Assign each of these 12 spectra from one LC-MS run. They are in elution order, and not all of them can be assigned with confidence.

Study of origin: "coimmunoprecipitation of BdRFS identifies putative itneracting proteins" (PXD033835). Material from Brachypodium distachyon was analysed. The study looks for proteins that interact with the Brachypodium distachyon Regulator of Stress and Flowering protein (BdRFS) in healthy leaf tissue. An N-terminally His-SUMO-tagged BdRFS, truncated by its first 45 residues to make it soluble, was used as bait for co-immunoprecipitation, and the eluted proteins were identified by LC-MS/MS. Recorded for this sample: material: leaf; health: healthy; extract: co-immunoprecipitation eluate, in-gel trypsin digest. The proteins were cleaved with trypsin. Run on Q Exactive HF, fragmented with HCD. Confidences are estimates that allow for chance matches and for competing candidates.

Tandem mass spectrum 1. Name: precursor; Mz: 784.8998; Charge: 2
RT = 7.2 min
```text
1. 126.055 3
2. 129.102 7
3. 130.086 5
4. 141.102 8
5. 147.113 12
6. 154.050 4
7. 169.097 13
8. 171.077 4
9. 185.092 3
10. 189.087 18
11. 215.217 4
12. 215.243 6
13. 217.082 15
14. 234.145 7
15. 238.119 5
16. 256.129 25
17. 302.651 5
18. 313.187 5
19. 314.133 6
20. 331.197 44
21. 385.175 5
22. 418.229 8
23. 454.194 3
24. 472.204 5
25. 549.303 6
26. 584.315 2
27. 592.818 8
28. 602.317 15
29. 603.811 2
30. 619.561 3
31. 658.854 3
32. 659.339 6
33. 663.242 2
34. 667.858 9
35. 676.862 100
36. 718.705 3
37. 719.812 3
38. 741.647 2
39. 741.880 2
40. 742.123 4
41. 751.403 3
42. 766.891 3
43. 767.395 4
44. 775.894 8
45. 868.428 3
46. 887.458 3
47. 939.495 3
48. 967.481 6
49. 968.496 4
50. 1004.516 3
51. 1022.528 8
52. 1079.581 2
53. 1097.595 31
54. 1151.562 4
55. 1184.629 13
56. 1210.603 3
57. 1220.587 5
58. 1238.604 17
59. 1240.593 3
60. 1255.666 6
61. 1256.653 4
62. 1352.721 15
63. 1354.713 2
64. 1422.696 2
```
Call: SEPASPIREPSSPSK (75%); anything else (25%)
Interpreted peaks: y1 = 147.11 | y2 = 234.15 | y3 = 331.20 | y4 = 418.23 | y6 = 602.32 | y8 = 887.46 | y10 = 1097.60 | y10++ = 549.30 | y11 = 1184.63 | y11++ = 592.82 | y12 = 1255.67 | y13 = 1352.72 | y13++ = 676.86 | b2 = 217.08 | b3 = 314.13 | b4 = 385.18 | b5 = 472.20 | b9 = 967.48 | b11 = 1151.56 | b12 = 1238.60 | b14 = 1422.70 | y1-H2O = 129.10 | y1-NH3 = 130.09 | y3-H2O = 313.19 | y10-H2O = 1079.58 | y13-H2O++ = 667.86 | b5-H2O = 454.19 | b12-H2O = 1220.59 | a2 = 189.09 | a9 = 939.50 | a12 = 1210.60 | parent-H2O++ = 775.89 | int(PA-CO) = 141.10 | int(PA) = 169.10 | int(SP) = 185.09 | int(PAS-H2O) = 238.12 | int(PAS) = 256.13

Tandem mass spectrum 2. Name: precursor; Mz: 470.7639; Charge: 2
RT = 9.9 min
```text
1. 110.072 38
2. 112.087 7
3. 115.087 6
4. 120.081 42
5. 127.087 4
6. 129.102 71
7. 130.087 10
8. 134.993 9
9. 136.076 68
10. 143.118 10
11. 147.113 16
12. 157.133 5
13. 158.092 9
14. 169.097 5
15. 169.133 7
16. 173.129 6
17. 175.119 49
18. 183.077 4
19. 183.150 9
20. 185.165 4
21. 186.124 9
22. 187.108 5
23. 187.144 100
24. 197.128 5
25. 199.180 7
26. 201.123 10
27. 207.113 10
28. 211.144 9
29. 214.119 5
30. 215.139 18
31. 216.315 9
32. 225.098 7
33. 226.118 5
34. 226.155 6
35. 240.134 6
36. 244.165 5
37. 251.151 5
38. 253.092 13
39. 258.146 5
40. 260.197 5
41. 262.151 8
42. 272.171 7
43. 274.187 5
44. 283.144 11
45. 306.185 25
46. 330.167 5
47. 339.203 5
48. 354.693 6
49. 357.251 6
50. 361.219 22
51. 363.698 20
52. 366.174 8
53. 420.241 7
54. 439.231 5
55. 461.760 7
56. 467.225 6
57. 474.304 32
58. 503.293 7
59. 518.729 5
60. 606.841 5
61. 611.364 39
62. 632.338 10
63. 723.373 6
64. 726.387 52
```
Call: TLDHLSVR (50%); TLDHISVR (50%)
The I/L forms fit the peaks equally well.
Interpreted peaks, taking the likeliest candidate: y1 = 175.12 | y2 = 274.19 | y3 = 361.22 | y4 = 474.30 | y5 = 611.36 | y5++ = 306.19 | y6 = 726.39 | y6++ = 363.70 | y7++ = 420.24 | b2 = 215.14 | b3 = 330.17 | b4 = 467.23 | y1-NH3 = 158.09 | y6-H2O++ = 354.69 | b2-H2O = 197.13 | a2 = 187.14 | a4 = 439.23 | parent-H2O++ = 461.76 | int(SV-H2O) = 169.10 | int(LS-CO) = 173.13 | int(SV) = 187.11 | int(LS) = 201.12 | int(DH-CO) = 225.10 | int(HL) = 251.15 | int(DH) = 253.09 | int(LDH) = 366.17 | immonium H = 110.07 | immonium R-NH3 = 112.09

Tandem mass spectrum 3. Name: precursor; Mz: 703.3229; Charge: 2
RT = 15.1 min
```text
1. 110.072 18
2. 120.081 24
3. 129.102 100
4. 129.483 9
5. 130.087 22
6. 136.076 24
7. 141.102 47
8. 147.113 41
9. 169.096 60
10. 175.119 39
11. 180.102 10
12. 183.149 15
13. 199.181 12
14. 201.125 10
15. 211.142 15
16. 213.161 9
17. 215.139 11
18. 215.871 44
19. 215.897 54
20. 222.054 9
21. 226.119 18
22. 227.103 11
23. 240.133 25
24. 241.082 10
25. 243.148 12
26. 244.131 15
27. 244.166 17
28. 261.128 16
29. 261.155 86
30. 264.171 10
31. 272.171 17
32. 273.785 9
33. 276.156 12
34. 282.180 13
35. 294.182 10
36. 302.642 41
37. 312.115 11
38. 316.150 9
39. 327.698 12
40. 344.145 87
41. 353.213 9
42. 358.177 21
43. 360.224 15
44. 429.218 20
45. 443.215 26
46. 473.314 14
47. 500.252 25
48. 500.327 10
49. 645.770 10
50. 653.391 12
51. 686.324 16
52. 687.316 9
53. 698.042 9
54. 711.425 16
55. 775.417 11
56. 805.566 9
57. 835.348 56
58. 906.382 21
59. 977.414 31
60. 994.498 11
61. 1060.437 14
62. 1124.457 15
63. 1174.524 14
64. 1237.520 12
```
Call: APLM[Oxidation]AAPDW[Dioxidation]EEK (85%); anything else (15%)
Theoretical neutral mass: 1404.6231 Da; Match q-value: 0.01
Interpreted peaks: y1 = 147.11 | y2 = 276.16 | y6 = 835.35 | y7 = 906.38 | y8 = 977.41 | y9 = 1124.46 | y10 = 1237.52 | b2 = 169.10 | b3 = 282.18 | b4 = 429.22 | b5 = 500.25 | y1-H2O = 129.10 | y1-NH3 = 130.09 | b3-H2O = 264.17 | a2 = 141.10 | int(AAP) = 240.13 | int(PLM[Oxidation]) = 358.18

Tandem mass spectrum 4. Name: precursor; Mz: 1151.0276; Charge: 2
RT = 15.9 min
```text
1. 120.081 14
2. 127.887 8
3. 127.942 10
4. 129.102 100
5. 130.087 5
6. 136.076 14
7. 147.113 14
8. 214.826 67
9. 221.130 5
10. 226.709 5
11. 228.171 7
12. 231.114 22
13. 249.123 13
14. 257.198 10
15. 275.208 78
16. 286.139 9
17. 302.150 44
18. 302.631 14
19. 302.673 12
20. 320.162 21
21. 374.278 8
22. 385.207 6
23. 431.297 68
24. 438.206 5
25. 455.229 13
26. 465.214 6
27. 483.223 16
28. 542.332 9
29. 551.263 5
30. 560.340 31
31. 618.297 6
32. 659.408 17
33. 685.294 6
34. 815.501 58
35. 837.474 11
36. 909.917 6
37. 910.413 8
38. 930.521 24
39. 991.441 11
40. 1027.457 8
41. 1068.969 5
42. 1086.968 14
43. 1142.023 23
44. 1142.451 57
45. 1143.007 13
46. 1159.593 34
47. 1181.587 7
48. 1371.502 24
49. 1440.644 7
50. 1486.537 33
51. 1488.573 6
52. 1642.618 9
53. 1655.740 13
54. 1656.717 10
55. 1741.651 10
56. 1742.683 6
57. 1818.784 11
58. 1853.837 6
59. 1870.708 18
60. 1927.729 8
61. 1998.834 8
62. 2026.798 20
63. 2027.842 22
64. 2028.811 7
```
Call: FTAYYGGTGSDGGDDGVVEGVKK with a sodium ion in place of a proton (+21.982 Da); the site is not settled (90%)
Interpreted peaks: y1 = 147.11 | y2 = 275.21 | y3 = 374.28 | y4 = 431.30 | y5 = 560.34 | y6 = 659.41 | y8 = 815.50 | y9 = 930.52 | y12 = 1159.59 | y15 = 1440.64 | y18 = 1655.74 | y19 = 1818.78 | y19++ = 909.92 | y20++ = 991.44 | b2 = 249.12 | b3 = 320.16 | b4 = 483.22 | b11 = 1142.45 | b14 = 1371.50 | b15 = 1486.54 | b17 = 1642.62 | b19 = 1870.71 | b20 = 1927.73 | b21 = 2026.80 | y1-H2O = 129.10 | y1-NH3 = 130.09 | y2-H2O = 257.20 | y5-H2O = 542.33 | b2-H2O = 231.11 | b3-H2O = 302.15 | b4-H2O = 465.21 | b6-H2O = 685.29 | b22-H2O++ = 1068.97 | a2 = 221.13 | a4 = 455.23 | a21 = 1998.83 | parent-H2O++ = 1142.02 | int(VK) = 228.17 | int(VEG) = 286.14 | int(GVVE) = 385.21 | immonium F = 120.08 | immonium Y = 136.08 | y19++ isotope = 910.41

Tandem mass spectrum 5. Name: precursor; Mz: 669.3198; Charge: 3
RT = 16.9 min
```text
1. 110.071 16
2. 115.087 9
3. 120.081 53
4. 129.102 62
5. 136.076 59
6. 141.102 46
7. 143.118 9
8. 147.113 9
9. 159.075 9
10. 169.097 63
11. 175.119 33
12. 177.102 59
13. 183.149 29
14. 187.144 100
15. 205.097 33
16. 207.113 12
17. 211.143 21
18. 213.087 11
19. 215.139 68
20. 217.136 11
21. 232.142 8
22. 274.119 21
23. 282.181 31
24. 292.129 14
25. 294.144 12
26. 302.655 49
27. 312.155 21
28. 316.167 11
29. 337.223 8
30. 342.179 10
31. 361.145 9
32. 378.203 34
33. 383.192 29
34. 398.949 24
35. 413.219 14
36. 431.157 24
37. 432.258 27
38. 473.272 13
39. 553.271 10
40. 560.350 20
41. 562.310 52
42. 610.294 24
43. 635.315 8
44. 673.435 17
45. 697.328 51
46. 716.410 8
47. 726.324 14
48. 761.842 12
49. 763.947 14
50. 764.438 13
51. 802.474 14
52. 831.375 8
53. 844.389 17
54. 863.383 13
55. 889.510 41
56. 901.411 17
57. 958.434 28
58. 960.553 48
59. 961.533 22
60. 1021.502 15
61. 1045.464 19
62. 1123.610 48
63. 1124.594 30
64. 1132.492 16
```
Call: APLMAAPDW[Dioxidation]EEKEM[Oxidation]ALR (40%); anything else (60%)
Interpreted peaks: y1 = 175.12 | y5 = 635.32 | y8 = 1021.50 | y11++ = 726.32 | y12++ = 761.84 | b2 = 169.10 | b3 = 282.18 | b4 = 413.22 | a2 = 141.10

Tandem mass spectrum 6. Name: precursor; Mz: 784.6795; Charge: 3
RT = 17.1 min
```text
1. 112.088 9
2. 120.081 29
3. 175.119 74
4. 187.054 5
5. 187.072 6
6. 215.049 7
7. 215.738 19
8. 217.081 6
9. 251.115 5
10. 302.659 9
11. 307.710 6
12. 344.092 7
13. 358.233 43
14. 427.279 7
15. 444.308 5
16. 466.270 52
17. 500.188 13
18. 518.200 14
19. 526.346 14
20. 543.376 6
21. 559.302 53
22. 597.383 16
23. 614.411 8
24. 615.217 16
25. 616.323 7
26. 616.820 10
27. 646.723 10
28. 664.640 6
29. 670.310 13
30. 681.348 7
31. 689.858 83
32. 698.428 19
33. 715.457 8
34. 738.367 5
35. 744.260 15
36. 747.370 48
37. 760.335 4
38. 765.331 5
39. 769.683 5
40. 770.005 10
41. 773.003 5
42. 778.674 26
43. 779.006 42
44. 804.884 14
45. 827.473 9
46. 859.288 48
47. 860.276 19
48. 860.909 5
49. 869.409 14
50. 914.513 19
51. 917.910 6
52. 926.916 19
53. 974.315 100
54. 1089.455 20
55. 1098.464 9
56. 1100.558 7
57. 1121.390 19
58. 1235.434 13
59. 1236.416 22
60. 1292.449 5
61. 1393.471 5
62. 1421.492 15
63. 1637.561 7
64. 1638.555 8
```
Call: C[Pyro-carbamidomethyl]AERDEDDFNGESETAVLRR (75%); anything else (25%)
Interpreted peaks: y1 = 175.12 | y3 = 444.31 | y4 = 543.38 | y5 = 614.41 | y5++ = 307.71 | y6 = 715.46 | y6++ = 358.23 | y8++ = 466.27 | y10++ = 559.30 | y11++ = 616.32 | y12++ = 689.86 | y13++ = 747.37 | y14++ = 804.88 | y15++ = 869.41 | y16++ = 926.92 | b2 = 215.05 | b3 = 344.09 | b4 = 500.19 | b5 = 615.22 | b6 = 744.26 | b7 = 859.29 | b8 = 974.32 | b9 = 1121.39 | b10 = 1235.43 | b11 = 1292.45 | b11++ = 646.72 | b12 = 1421.49 | b14 = 1637.56 | b19++ = 1089.46 | y3-NH3 = 427.28 | y4-NH3 = 526.35 | y5-NH3 = 597.38 | y6-NH3 = 698.43 | y7-NH3 = 827.47 | y8-NH3 = 914.51 | y12-NH3++ = 681.35 | y13-H2O++ = 738.37 | y16-H2O++ = 917.91 | a2 = 187.05 | parent-H2O+++ = 778.67 | parent-NH3+++ = 779.01 | int(GE) = 187.07 | int(ES) = 217.08 | immonium R-NH3 = 112.09 | immonium F = 120.08 | y11++ isotope = 616.82 | b14 isotope = 1638.56

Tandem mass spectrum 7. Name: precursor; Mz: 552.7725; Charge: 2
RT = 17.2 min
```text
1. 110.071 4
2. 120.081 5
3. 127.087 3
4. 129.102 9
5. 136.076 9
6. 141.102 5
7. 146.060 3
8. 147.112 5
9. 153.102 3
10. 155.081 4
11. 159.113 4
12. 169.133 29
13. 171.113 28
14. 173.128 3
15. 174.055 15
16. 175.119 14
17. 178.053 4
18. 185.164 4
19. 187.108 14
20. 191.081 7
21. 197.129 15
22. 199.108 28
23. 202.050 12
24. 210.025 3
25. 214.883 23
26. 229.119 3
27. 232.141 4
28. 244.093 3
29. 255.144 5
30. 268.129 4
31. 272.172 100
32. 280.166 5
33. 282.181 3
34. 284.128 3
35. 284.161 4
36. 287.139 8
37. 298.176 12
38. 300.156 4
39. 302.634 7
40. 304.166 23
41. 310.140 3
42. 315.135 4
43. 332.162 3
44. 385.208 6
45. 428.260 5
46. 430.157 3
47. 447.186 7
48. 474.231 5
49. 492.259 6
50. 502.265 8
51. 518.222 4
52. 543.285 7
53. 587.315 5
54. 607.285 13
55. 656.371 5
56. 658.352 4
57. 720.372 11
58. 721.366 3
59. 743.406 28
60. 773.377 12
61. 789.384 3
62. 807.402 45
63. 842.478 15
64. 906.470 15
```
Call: W[Dioxidation]IDALSDPR (90%)
Theoretical neutral mass: 1103.5247 Da; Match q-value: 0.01
Interpreted peaks: y1 = 175.12 | y2 = 272.17 | y4 = 474.23 | y5 = 587.32 | y6 = 658.35 | y7 = 773.38 | b2 = 332.16 | b3 = 447.19 | b4 = 518.22 | y2-NH3 = 255.14 | a1 = 191.08 | a2 = 304.17 | int(IDA) = 300.16

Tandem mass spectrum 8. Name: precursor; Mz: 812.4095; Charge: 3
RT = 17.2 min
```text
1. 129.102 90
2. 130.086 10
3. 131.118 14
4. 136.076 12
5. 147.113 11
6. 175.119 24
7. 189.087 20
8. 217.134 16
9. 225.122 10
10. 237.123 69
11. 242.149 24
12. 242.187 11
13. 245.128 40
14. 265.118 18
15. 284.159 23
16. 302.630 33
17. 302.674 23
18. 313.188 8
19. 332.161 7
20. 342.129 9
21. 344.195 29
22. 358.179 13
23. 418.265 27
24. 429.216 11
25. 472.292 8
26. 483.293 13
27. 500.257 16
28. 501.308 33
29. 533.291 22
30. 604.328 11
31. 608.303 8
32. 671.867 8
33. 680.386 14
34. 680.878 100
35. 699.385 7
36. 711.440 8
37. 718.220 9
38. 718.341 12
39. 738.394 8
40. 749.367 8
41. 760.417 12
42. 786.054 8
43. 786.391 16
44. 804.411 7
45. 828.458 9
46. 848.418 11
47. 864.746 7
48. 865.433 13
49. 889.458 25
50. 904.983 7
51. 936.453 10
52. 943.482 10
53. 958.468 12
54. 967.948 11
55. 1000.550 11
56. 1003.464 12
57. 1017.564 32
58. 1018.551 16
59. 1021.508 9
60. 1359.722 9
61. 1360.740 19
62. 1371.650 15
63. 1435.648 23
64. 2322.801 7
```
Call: STIKAPLM[Oxidation]AAPDW[Dioxidation]EEKEMALR (20%); STIKAPLM[Oxidation]AAPDWEEKEM[Dioxidation]ALR (15%); anything else (65%)
The peaks do not settle the modification site.
Interpreted peaks, taking the likeliest candidate: y1 = 175.12 | y11 = 1435.65 | y11++ = 718.34 | y16++ = 967.95 | y17++ = 1003.46 | b2 = 189.09 | b5 = 501.31 | b7 = 711.44 | b10 = 1000.55 | b3-H2O = 284.16 | b5-H2O = 483.29 | b5-H2O++ = 242.15

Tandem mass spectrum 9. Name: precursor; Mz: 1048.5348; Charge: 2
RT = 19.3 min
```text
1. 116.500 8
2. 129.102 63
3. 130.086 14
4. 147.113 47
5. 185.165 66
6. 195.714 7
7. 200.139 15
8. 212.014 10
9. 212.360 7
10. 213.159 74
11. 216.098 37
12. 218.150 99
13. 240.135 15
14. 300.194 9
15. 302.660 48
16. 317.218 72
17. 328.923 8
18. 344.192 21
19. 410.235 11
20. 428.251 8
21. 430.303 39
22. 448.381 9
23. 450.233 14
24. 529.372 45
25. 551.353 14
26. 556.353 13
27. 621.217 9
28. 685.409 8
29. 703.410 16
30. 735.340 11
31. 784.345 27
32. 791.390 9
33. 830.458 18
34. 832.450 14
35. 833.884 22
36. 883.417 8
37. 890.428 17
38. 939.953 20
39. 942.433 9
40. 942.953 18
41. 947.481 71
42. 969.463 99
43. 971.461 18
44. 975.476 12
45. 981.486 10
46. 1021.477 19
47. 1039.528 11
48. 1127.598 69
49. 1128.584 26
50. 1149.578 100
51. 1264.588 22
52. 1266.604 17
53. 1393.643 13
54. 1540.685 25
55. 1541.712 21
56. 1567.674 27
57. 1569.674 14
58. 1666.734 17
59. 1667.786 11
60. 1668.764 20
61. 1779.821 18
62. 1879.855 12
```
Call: LVSQKFEDPAEGEDVLVAK, carrying a sodium ion in place of a proton (+21.982 Da) at an undetermined site (90%)
Interpreted peaks: y1 = 147.11 | y2 = 218.15 | y3 = 317.22 | y4 = 430.30 | y5 = 529.37 | y8 = 830.46 | y9 = 981.49 | y11 = 1149.58 | y12 = 1264.59 | y13 = 1393.64 | y14 = 1540.69 | b2 = 213.16 | b3 = 300.19 | b4 = 428.25 | b5 = 556.35 | b6 = 703.41 | b7 = 832.45 | b8 = 947.48 | b11 = 1266.60 | b14 = 1567.67 | b14++ = 784.35 | b15 = 1666.73 | b15++ = 833.88 | b16 = 1779.82 | b16++ = 890.43 | b17++ = 939.95 | b18++ = 975.48 | y1-H2O = 129.10 | y1-NH3 = 130.09 | y2-H2O = 200.14 | b4-H2O = 410.24 | b6-H2O = 685.41 | a2 = 185.17 | parent-H2O++ = 1039.53 | int(SQ) = 216.10 | int(SQK) = 344.19

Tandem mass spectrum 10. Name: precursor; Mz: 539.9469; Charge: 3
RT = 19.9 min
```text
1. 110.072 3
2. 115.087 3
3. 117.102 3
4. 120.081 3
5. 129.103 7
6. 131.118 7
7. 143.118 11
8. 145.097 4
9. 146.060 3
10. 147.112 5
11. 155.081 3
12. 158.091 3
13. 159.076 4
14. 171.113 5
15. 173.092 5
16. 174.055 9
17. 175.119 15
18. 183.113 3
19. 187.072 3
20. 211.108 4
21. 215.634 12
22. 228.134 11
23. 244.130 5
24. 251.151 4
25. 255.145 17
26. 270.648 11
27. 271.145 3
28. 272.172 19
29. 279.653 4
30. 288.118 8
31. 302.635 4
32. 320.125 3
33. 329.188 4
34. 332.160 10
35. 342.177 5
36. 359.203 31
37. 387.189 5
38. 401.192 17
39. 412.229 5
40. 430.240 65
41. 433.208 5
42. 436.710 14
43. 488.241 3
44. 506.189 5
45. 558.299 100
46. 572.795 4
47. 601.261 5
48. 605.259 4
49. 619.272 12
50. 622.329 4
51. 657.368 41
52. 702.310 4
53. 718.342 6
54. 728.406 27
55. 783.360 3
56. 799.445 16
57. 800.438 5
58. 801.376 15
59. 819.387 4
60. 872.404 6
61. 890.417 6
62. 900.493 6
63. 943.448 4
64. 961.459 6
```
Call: LW[Dioxidation]TGEVTAAVQASPR (90%)
Theoretical neutral mass: 1616.8158 Da; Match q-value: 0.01
Interpreted peaks: y1 = 175.12 | y2 = 272.17 | y3 = 359.20 | y4 = 430.24 | y5 = 558.30 | y5++ = 279.65 | y6 = 657.37 | y6++ = 329.19 | y7 = 728.41 | y8 = 799.45 | y9 = 900.49 | b2 = 332.16 | b3 = 433.21 | b5 = 619.27 | b6 = 718.34 | b7 = 819.39 | b8 = 890.42 | b9 = 961.46 | y1-NH3 = 158.09 | y2-NH3 = 255.15 | y3-NH3 = 342.18 | y4-H2O = 412.23 | y5-H2O++ = 270.65 | b5-H2O = 601.26 | b7-H2O = 801.38 | b9-H2O = 943.45 | int(AV-CO) = 143.12 | int(TA-CO) = 145.10 | int(TA-H2O) = 155.08 | int(TG) = 159.08 | int(AV) = 171.11 | int(TA) = 173.09 | int(GE) = 187.07 | int(VQ) = 228.13 | int(TAA) = 244.13 | int(TGE) = 288.12 | int(W[Dioxidation]T) = 320.13 | int(TGEV) = 387.19 | int(W[Dioxidation]TGE) = 506.19

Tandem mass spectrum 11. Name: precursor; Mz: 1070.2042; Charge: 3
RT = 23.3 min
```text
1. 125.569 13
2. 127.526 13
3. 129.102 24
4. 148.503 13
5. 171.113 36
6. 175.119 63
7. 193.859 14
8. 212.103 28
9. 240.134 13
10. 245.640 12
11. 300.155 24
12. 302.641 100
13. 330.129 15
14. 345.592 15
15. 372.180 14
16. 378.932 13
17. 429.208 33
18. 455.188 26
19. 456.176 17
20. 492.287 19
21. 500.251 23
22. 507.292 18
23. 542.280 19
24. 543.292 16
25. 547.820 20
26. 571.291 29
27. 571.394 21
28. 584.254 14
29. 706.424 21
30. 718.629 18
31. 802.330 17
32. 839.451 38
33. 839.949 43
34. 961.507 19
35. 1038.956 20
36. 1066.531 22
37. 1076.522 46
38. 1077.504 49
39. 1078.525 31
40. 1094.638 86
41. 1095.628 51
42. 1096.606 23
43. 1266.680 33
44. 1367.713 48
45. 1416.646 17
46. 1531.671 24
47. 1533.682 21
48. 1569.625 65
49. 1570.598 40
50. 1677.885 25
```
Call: VAEELQKYDPQNDPNVTGDPYKTLFVAR selected as M+1 (55%); VAEELQ[Deamidated]KYDPQNDPNVTGDPYKTLFVAR (20%); VAEELQKYDPQN[Deamidated]DPNVTGDPYKTLFVAR (5%); anything else (20%)
Interpreted peaks, taking the likeliest candidate: y1 = 175.12 | y4 = 492.29 | y6 = 706.42 | y9 = 1094.64 | y9++ = 547.82 | y11 = 1266.68 | y15 = 1677.89 | y15++ = 839.45 | y19++ = 1066.53 | b2 = 171.11 | b3 = 300.16 | b5 = 542.28 | b8 = 961.51 | b9 = 1076.52 | int(AEE) = 330.13 | int(DPQN) = 455.19 | y15++ isotope = 839.95

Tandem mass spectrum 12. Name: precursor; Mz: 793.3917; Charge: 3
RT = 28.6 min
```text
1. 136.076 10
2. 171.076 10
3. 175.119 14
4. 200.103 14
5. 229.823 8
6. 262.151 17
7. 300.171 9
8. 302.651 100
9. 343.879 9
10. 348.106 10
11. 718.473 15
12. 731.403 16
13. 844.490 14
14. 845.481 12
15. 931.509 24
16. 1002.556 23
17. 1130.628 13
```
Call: TSEEAAGSTVNEAQASLENLLSR selected as M+1 (85%); anything else (15%)
Theoretical neutral mass: 2376.1405 Da; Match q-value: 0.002
Interpreted peaks: y1 = 175.12 | y2 = 262.15 | y6 = 731.40 | y7 = 844.49 | y8 = 931.51 | y9 = 1002.56 | y10 = 1130.63 | b2-H2O = 171.08 | int(AQ) = 200.10